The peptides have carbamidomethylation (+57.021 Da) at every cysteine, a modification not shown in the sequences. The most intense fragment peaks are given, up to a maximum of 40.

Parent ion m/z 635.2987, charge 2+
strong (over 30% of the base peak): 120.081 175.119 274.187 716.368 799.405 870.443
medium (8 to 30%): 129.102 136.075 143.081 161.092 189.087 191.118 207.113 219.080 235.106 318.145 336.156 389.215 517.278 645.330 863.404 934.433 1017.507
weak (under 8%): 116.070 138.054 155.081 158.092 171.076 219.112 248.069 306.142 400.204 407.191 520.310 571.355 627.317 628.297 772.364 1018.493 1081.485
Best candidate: TSFAM[Oxidation]AQQDVR (99%)
Formula: C52H84N16O19S
Calculated monoisotopic mass: 1268.5819 Da
Bonds covered: 9 of 10
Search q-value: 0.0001
Residues the ladder does not order: T1-S2
Interpreted peaks:
120.081	Imm-F
158.092	y1-NH3
161.092	a2
171.076	b2-H2O
175.119	y1
189.087	b2
191.118	FA-CO internal
207.113	SF-CO internal
219.080	AM[Oxidation] internal
219.112	FA internal
235.106	SF internal
274.187	y2
306.142	SFA internal
318.145	b3-H2O
336.156	b3
389.215	y3
407.191	b4
517.278	y4
627.317	y5-H2O
628.297	y5-NH3
645.330	y5
716.368	y6
799.405	y7-CH4SO
863.404	y7
870.443	y8-CH4SO
934.433	y8
1017.507	y9-CH4SO

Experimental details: Cleavage enzyme: trypsin. Acquired on Q Exactive with HCD.